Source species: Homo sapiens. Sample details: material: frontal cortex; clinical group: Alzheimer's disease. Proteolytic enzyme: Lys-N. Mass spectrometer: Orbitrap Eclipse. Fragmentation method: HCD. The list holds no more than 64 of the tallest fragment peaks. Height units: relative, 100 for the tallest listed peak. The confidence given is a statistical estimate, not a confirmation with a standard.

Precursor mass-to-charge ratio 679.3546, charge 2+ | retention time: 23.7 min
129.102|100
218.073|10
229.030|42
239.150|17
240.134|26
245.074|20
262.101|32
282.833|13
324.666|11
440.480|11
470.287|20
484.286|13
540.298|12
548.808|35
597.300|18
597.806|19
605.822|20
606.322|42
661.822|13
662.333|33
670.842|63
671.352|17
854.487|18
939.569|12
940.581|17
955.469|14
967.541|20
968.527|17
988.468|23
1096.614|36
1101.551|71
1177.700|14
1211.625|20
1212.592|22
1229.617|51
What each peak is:
- 262.101: y2 +NE
- 988.468: y8
- 1101.551: y9 +L
- 1229.617: y10 +Q
- 854.487: b7
- 484.286: b8++ +L
- 1096.614: b9 +E
- 548.808: b9++
- 605.822: b10++ +N
- 245.074: y2-NH3
- 1211.625: y10-H2O
- 1212.592: y10-NH3
- 239.150: b2-H2O
- 240.134: b2-NH3
- 540.298: b9-NH3++
- 670.842: p-NH3++
First choice: KQLERAQLENE (0.99)
Theoretical neutral mass: 1356.6997 Da
Backbone bonds with an ion: 7 of 10
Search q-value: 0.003
Source protein: Radixin (RDX, P35241)
Residues: 316-326
Taxon: Homo sapiens
Measured neutral mass: 1356.695 Da
Order taken from the database: E4-Q7